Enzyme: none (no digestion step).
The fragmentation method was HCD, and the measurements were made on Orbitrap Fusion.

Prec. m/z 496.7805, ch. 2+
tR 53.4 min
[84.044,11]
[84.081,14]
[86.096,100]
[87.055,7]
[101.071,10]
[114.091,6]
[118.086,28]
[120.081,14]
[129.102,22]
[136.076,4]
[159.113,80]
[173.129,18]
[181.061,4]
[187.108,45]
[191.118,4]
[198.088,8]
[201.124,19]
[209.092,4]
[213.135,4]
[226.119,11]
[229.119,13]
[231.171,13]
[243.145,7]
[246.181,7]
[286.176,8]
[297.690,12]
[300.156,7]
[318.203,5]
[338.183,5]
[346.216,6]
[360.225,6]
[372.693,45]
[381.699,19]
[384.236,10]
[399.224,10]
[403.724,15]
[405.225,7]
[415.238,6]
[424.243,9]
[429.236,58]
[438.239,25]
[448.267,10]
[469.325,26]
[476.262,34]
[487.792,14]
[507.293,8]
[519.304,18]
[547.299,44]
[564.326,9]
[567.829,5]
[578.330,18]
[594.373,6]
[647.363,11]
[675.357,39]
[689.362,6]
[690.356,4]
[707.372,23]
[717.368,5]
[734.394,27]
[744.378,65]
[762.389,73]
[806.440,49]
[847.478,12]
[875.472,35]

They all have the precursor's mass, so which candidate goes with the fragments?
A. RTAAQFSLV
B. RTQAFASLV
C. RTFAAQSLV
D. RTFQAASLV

C - RTFAAQSLV.

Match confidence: near certain, 99%
What each peak is: 84.044 -> immonium Q-NH3, 86.096 -> immonium L/I, 101.071 -> immonium Q, 118.086 -> y1, 120.081 -> immonium F, 173.129 -> internal SL-CO, 201.124 -> internal SL, 231.171 -> y2, 318.203 -> y3, 338.183 -> b6++, 372.693 -> b7-H2O++, 381.699 -> b7++, 405.225 -> b3, 429.236 -> y4-NH3, 438.239 -> b8++, 448.267 -> a4, 476.262 -> b4, 519.304 -> a5, 547.299 -> b5, 647.363 -> a6, 675.357 -> b6, 734.394 -> a7, 744.378 -> b7-H2O, 762.389 -> b7, 847.478 -> a8, 875.472 -> b8